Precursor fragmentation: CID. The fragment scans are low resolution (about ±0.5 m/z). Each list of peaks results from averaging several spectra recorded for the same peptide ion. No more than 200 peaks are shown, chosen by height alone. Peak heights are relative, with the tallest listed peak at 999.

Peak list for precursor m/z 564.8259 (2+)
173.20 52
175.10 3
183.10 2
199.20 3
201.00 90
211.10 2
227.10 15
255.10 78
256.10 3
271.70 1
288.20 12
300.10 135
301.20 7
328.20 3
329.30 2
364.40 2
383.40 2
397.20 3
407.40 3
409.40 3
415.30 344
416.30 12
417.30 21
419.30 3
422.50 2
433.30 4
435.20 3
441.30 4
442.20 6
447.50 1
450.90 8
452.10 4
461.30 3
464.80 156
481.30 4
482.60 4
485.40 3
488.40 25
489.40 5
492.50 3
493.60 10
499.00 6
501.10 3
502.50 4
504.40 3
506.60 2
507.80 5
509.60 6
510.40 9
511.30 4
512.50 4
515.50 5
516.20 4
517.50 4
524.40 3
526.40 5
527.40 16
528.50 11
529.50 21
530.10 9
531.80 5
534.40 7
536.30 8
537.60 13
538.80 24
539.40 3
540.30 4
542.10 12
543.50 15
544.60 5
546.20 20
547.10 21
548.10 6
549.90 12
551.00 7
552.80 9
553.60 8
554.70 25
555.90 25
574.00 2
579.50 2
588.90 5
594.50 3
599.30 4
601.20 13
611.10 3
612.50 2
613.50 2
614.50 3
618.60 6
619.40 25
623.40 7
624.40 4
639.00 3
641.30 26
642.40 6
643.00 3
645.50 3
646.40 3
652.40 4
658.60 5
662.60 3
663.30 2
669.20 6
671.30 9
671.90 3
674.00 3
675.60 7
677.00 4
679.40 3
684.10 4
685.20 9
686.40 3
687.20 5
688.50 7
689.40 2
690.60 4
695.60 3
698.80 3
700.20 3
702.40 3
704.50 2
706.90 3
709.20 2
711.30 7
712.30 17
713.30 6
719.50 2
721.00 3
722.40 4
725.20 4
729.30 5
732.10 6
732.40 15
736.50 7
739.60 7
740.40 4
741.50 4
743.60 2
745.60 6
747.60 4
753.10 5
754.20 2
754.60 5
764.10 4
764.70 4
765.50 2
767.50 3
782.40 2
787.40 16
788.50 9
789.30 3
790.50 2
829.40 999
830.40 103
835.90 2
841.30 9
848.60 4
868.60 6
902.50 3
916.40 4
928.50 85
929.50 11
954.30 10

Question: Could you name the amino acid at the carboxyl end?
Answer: R, that is, arginine.

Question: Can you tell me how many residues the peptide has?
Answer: A total of 10 residues.

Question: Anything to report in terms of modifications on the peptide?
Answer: None.

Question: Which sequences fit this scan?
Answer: SLVPLMAEIR
Confidence: 99%

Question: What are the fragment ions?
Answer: y_3 +EIR 417.30, y_4 +A 488.40, y_5 +M 619.40, y_7 +PL 829.40, y_7++ 415.30, y_8 +V 928.50, y_8++ 464.80, b_2 +SL 201.00, b_3 +V 300.10, b_6 +PLM 641.30, a_2 173.20, precursor-H2O++ 555.90, y_4 isotope 489.40, b_6 isotope 642.40, y_7 isotope 830.40, y_8 isotope 929.50

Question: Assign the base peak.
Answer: Assignment for m/z 829.40: y_7, i.e. the last 7 residues (PLMAEIR), charge 1+.

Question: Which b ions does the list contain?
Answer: b2, b3 and b6.

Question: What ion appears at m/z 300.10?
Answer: m/z 300.10 is identified as b_3, representing the first 3 residues (SLV), charge 1+.